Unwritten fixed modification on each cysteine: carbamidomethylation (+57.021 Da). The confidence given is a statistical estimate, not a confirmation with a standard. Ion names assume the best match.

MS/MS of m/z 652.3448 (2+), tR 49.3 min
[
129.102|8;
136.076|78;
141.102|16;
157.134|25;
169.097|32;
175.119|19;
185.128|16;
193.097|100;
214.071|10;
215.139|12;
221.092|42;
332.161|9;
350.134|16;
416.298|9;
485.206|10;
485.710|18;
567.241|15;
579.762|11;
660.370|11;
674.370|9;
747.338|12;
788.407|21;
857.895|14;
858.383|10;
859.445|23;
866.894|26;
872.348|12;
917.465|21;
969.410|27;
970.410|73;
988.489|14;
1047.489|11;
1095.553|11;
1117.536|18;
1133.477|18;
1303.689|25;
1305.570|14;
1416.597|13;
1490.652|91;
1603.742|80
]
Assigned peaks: 175.119 = y1, 917.465 = y8, 1303.689 = precursor
Interpretation: TATLSQDAEVIR (prob. 0.60)
Neutral mass: 1302.675 Da

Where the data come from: The material is from Drosophila melanogaster. Conditions of this sample: strain: w1118; material: sperm from seminal vesicles; time: 7 days old; medium: cornmeal medium. Protease for the digest: trypsin. The data come from Q Exactive.